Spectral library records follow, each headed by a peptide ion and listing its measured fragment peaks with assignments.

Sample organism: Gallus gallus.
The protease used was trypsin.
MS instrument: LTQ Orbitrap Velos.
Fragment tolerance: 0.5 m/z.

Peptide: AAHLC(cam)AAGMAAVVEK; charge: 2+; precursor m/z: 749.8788
262.15 107 b(3)-H2O
280.24 107 b(3)
365.36 65
375.34 60
393.25 70 b(4)
477.78 192 b(10)++
513.19 75
513.89 81
545.44 71 y(5)
553.27 87 b(5)
577.98 59
606.25 63 b(6)-H2O
616.43 121 y(6)
624.15 179
625.32 73
660.63 555
661.45 58
667.51 72
669.77 68
670.42 79
678.99 999 y(13)++
679.96 212
687.56 56
688.77 69
693.54 141
694.36 81
695.38 199 b(7)
696.37 96 b(7) M+1
697.29 93
698.03 56
713.69 390
714.69 127
715.33 170
719.40 93
723.44 58
724.11 125
804.54 375 y(8)
805.55 135 y(8) M+1
875.54 258 y(9)
876.54 101 y(9) M+1
883.45 92 b(9)
884.31 79
919.59 69
942.11 78
946.55 270 y(10)
947.58 132 y(10) M+1
948.85 81
954.68 137
990.28 470
991.13 286
1025.45 173 b(11)
1026.49 96 b(11) M+1
1091.33 56
1106.62 570 y(11)
1107.60 278 y(11) M+1
1108.62 150
1124.66 273 b(12)
1125.58 133 b(12) M+1
1219.69 299 y(12)
1220.76 163 y(12) M+1
1223.67 134 b(13)
1224.63 80 b(13) M+1
1225.77 56
1352.81 96 b(14)
Confidence: 99%

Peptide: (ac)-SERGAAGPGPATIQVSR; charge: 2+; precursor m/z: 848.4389
405.00 177
411.35 190
425.45 141
455.41 188 b(4)-NH3
457.35 142
511.07 699
516.37 149
526.25 471 b(5)-NH3
543.31 214 b(5)
551.38 156
568.74 137
576.41 143
586.71 358
614.42 334 b(6)
671.33 223 b(7)
672.29 233
681.42 151
700.76 190
702.44 463
705.54 194
710.46 199
711.57 323
719.60 999 y(15)++
720.59 160
741.25 244
755.35 209
758.48 190
768.72 212
776.02 244
789.63 221
798.13 509
809.35 179
817.27 388
818.87 447
823.94 162
825.43 371 b(9)
872.54 136
880.40 241
928.55 375 y(9)
945.78 175
990.71 160
993.59 483 b(11)
996.67 200
1008.68 165 y(10)-NH3
1025.71 686 y(10)
1048.57 165
1064.49 184
1066.61 216
1082.72 385 y(11)
1083.65 375
1084.94 171
1094.95 322
1145.59 138
1146.84 155
1153.79 307 y(12)
1164.84 145
1207.79 280 b(13)
1208.62 207 b(13) M+1
1224.86 225 y(13)
1281.60 441 y(14)
1335.69 219 b(14)
1336.69 141 b(14) M+1
1389.83 143
1525.12 153
Confidence: 99%

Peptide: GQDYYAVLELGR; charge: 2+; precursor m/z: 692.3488
301.10 83 b(3)
345.37 177 y(3)
419.23 53
436.22 86 a(4)
456.33 61 y(4)-H2O
464.25 68 b(4)
474.33 654 y(4)
475.35 77 y(4) M+1
513.32 64
581.22 50
582.21 53
587.39 999 y(5)
588.37 155 y(5) M+1
599.29 55 a(5)
609.36 83 b(5)-H2O
610.28 82
612.43 76
616.57 54
627.20 223 b(5)
635.42 62
642.27 52
647.41 56
656.58 97
657.28 510
660.36 61
662.14 84
663.37 62
664.56 60
705.59 76
725.49 65
728.17 55
730.79 53
741.71 57
752.51 83
757.53 914 y(7)
758.50 150 y(7) M+1
762.47 53
769.42 51 a(7)
771.17 79
779.36 98 b(7)-H2O
780.55 184
781.66 66
782.75 67
784.82 56
796.75 49
797.42 280 b(7)
798.46 68 b(7) M+1
812.25 89
820.16 50
870.56 53
879.13 192
892.36 64 b(8)-H2O
893.49 59
910.44 320 b(8)
911.48 75 b(8) M+1
920.57 552 y(8)
921.60 172 y(8) M+1
1039.42 89 b(9)
1040.48 69 b(9) M+1
1083.69 136 y(9)
1152.57 115 b(10)
1153.62 55 b(10) M+1
1198.62 316 y(10)
1199.69 127 y(10) M+1
Confidence: 99%